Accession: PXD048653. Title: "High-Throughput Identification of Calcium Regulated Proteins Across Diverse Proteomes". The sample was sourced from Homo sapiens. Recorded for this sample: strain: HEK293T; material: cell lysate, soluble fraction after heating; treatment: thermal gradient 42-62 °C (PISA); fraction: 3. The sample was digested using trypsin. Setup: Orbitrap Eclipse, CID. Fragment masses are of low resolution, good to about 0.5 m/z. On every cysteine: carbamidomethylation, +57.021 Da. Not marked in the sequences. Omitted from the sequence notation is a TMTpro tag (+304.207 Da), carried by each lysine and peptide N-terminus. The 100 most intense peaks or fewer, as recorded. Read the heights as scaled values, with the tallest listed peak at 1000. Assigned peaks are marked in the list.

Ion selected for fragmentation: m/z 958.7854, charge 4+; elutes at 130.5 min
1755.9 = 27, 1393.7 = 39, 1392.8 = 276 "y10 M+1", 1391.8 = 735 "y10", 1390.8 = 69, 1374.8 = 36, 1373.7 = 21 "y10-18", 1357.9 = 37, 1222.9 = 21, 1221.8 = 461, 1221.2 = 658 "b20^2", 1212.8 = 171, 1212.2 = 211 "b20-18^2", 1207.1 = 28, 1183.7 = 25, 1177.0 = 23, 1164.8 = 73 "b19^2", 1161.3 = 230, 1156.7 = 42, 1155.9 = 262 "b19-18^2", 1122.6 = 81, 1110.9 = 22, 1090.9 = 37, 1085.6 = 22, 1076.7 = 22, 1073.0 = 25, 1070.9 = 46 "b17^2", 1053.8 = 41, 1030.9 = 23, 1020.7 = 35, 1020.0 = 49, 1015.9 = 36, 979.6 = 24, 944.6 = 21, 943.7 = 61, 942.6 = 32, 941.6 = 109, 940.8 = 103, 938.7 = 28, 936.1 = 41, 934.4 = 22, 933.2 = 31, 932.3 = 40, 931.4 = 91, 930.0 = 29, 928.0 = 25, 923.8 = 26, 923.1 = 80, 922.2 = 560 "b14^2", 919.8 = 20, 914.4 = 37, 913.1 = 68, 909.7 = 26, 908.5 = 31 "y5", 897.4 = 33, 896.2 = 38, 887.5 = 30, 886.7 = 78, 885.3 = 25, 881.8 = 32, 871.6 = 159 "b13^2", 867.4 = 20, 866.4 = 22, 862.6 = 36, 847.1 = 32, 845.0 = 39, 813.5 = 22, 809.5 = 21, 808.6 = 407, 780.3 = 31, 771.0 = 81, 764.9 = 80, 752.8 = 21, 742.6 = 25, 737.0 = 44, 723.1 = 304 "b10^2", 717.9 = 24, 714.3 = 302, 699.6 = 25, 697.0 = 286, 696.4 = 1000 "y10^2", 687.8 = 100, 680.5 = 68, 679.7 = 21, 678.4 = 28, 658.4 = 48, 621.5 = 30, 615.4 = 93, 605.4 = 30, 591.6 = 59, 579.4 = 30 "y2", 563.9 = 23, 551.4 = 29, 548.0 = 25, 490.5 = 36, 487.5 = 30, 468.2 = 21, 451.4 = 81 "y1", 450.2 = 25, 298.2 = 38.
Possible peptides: {"RLGLESEILEPSITPVTSTIPPTSTSNQQK": 0.90}
PTMs: only the fixed ones; Chemical formula: C155[13C]14H285N39[15N]4O56; Intensity explained: 47%; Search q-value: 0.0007; Source protein: WW domain-binding protein 4 (WBP4, O75554)